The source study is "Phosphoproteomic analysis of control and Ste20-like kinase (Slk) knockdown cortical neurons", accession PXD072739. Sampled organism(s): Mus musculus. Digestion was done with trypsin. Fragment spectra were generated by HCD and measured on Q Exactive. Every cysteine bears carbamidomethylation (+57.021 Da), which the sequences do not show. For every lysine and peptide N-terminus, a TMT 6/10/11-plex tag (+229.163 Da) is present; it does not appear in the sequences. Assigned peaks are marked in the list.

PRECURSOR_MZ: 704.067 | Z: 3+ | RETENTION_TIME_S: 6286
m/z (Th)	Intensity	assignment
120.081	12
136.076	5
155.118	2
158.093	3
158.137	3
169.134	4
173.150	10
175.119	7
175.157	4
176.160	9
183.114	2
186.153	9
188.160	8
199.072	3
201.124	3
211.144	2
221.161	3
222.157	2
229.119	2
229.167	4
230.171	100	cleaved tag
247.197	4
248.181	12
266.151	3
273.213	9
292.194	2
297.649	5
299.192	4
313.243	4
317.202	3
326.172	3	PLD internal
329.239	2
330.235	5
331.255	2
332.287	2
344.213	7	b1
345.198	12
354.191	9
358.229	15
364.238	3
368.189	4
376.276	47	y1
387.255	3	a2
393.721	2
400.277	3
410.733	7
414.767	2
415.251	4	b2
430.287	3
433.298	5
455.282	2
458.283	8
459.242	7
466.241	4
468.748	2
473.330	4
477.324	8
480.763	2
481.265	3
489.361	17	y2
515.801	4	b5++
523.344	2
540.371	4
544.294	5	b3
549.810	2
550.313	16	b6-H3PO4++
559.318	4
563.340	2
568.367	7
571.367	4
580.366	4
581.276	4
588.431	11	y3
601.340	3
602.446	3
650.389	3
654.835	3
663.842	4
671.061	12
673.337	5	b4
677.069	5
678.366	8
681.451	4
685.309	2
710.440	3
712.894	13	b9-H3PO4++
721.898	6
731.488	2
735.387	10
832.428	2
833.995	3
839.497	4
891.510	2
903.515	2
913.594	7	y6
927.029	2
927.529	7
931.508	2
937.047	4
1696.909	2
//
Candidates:
- NAEEKS[+79.9663]PLDVLK: very strong, 99%
Chemical formula: C82[13C]12H160N18[15N]3O30P; Bond coverage: 9 of 11; Protein: Voltage-dependent N-type calcium channel subunit alpha-1B (Cacna1b, O55017); Species: Mus musculus